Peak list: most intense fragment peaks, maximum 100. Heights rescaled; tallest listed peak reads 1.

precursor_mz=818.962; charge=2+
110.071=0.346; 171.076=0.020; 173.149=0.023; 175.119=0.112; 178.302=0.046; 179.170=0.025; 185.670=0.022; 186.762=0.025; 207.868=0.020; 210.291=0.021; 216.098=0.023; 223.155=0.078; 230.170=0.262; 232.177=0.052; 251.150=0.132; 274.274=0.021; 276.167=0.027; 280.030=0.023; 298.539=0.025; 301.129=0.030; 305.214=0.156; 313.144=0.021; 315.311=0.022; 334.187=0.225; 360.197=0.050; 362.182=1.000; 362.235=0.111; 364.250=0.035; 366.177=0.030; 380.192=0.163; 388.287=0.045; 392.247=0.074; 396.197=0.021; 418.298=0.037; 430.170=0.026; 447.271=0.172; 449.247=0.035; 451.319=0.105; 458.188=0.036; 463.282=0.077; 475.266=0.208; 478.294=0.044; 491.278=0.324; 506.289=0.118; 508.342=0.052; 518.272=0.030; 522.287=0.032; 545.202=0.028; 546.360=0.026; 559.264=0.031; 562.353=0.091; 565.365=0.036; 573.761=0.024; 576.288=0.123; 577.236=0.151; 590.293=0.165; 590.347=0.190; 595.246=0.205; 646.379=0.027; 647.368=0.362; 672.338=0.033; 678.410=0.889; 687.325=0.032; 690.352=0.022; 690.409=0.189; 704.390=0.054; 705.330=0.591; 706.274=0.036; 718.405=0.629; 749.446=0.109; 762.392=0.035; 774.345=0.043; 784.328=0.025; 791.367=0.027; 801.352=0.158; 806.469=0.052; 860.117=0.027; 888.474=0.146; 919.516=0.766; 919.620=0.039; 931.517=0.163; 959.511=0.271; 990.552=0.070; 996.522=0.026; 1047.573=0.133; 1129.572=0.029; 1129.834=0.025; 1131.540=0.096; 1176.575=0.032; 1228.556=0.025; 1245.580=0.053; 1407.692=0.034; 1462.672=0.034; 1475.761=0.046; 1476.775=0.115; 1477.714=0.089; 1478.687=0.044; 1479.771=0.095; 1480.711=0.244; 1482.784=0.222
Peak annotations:
  451.319 y1 +K[+304.2071]
  508.342 y2 +G
  565.365 y3 +G
  678.410 y4 +P[+15.9949]
  749.446 y5 +A
  806.469 y6 +G
  919.516 y7 +P[+15.9949]
  990.552 y8 +A
  1047.573 y9 +G
  362.235 b1 +[+304.2071]-G
  491.278 b2 +E
  590.347 b3 +V
  647.368 b4 +G
  718.405 b5 +A
  888.474 b7 +P[+15.9949]G
  959.511 b8 +A
  1129.572 b10 +P[+15.9949]G
  463.282 a2
  562.353 a3
  690.409 a5
  931.517 a8
  305.214 tag ion
Interpretation: [+304.2071]-GEVGAP[+15.9949]GAP[+15.9949]GGK[+304.2071]
Match confidence: fairly high
Mods: a TMTpro tag on the N-terminus, oxidation on P6, oxidation on P9 and a TMTpro tag on K12
Formula: C58[13C]14H119N15[15N]4O23
Matched intensity: 42%
Backbone bonds with an ion: 11 of 11
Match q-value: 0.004
Source protein: Collagen alpha-1(III) chain (Col3a1, P08121)
Protein positions: 662-673

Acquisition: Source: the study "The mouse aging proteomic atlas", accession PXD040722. The sample analysed here came from Mus musculus. Recorded for this sample: strain: C57BL/6J; genotype: wild type; mixed in run: ages 6, 15, 24 and 30 months. Enzymatic digestion was performed using trypsin. Spectra were acquired on Orbitrap Fusion Lumos.